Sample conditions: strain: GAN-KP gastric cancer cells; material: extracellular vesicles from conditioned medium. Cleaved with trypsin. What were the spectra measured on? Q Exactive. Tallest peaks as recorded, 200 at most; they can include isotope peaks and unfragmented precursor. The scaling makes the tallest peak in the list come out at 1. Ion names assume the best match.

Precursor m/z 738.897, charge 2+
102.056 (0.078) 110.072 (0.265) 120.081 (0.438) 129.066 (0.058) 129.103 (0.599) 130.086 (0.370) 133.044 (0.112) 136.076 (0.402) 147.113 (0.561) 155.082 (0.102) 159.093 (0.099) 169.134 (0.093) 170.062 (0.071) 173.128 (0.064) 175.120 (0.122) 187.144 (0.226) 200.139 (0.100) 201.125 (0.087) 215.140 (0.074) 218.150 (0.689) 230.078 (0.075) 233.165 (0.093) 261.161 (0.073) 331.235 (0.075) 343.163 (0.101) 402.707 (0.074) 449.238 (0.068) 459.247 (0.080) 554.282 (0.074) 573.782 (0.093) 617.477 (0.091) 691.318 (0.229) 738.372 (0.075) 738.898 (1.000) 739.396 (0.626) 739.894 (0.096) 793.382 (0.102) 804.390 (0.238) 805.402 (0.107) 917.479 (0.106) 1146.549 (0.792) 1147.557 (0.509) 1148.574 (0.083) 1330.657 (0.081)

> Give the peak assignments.
147.113 (y1 +K), 218.150 (y2 +A), 331.235 (y3 +I), 691.318 (b5), 402.707 (b6++ +L), 917.479 (b7 +I), 459.247 (b7++), 1146.549 (b9 +ND), 573.782 (b9++), 129.103 (y1-H2O), 130.086 (y1-NH3), 200.139 (y2-H2O), 201.125 (y2-NH3), 738.898 (precursor++), 230.078 (int(ND)), 343.163 (int(IND)), 102.056 (E immonium), 136.076 (Y immonium), 739.396 (precursor++ M+1), 739.894 (precursor++ M+2), 1147.557 (b9 M+1)

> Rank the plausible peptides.
NRYQELINDIAK (confidence 0.99)

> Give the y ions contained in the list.
y1, y2 and y3.